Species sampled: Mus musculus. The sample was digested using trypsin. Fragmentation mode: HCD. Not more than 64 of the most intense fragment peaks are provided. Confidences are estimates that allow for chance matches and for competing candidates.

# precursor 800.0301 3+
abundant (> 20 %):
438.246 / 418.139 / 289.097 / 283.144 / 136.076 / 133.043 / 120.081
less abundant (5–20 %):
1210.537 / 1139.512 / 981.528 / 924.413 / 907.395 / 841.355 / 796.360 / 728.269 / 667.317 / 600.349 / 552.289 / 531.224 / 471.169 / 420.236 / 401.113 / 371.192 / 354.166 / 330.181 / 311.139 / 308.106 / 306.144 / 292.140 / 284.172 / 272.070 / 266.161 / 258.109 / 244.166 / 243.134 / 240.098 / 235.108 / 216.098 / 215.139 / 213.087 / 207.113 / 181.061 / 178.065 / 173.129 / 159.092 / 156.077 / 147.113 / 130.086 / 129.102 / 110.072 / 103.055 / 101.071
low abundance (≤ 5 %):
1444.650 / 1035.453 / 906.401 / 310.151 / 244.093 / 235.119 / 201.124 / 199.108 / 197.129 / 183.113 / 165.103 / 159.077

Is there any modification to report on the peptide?
Yes. Modification(s): carbamidomethylation on C3.

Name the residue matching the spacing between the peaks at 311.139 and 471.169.
The match is cysteine (C) with carbamidomethylation: gap 160.030, residue mass 160.031.

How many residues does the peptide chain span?
20 residues.

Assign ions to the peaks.
  147.113 y1 +K
  284.172 y2 +H
  438.246 y4 +PG
  552.289 y5 +N
  667.317 y6 +D
  796.360 y7 +E
  924.413 y8 +Q
  1139.512 y10 +SQ
  1210.537 y11 +A
  1444.650 y13 +SF
  311.139 b2 +YF
  471.169 b3 +C(cam)
  728.269 b5 +QE
  841.355 b6 +I
  129.102 y1-H2O
  130.086 y1-NH3
  266.161 y2-H2O
  420.236 y4-H2O
  906.401 y8-H2O
  907.395 y8-NH3
  1035.453 y9-NH3
  283.144 a2
  159.077 int(AS)
  173.129 int(LS-CO)
  183.113 int(LS-H2O)
  201.124 int(LS)
  207.113 int(SF-CO)
  215.139 int(EI-CO)
  216.098 int(SQ)
  235.108 int(SF)
  240.098 int(QE-H2O)
  243.134 int(EI)
  258.109 int(QE)
  289.097 int(C(cam)Q)
  292.140 int(PGH)
  306.144 int(SFA)
  308.106 int(FC(cam))
  371.192 int(QEI)
  418.139 int(C(cam)QE)
  531.224 int(C(cam)QEI)
  101.071 Imm-Q
  110.072 Imm-H
  120.081 Imm-F
  133.043 Imm-C(cam)
  136.076 Imm-Y

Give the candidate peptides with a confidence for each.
{"YFC(cam)QEILSFASQQEDNPGHK": 0.99}

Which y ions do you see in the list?
y1, y2, y4, y5, y6, y7, y8, y10, y11 and y13.